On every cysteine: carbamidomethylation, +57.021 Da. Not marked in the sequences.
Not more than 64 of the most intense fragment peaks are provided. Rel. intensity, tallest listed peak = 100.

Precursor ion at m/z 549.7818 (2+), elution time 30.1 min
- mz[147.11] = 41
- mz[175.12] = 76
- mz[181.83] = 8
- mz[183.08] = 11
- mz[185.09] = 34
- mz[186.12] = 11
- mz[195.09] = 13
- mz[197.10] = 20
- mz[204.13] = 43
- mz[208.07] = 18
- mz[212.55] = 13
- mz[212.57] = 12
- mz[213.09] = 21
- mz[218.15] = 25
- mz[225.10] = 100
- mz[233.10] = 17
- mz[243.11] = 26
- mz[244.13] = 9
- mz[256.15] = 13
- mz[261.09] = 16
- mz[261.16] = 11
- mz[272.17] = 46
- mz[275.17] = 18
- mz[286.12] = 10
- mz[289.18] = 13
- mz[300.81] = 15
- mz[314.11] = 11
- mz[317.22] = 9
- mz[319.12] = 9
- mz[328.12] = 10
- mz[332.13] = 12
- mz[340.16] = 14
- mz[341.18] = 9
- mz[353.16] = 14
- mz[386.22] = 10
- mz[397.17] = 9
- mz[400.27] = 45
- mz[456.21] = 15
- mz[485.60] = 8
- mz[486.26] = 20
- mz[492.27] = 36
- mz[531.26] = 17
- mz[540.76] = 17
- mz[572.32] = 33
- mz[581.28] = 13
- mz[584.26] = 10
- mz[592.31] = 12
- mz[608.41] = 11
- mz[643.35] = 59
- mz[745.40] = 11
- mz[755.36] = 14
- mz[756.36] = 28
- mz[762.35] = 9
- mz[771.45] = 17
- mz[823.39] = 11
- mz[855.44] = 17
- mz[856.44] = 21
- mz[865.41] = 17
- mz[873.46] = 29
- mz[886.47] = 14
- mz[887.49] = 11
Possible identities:
1. DPDKAGDKPR | 0.99
Chemical formula: C45H75N15O17 | Matched intensity: 35% | Neutral mass: 1097.549 Da | Peptide ends: one end was not made by the enzyme | Residues the ladder does not order: none
Labelled peaks: y1 175.12, y6 643.35, y2 272.17, y3 400.27, y9^2 492.27, a2 185.09, y5 572.32, b2 213.09, y7 771.45, b4 456.21, y8 886.47, y7^2 386.22, b6 584.26, b3 328.12, internal PDK 341.18

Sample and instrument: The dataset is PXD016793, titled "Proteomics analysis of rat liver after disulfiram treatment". Origin (species): Rattus norvegicus. Experimental condition: strain: Sprague-Dawley; material: liver; treatment: none (standard diet alone); dose: 0 mg/kg body weight; medium: standard diet; time: 12 weeks. Proteolysis: trypsin. Tandem mass spectra were obtained on Q Exactive by means of HCD fragmentation.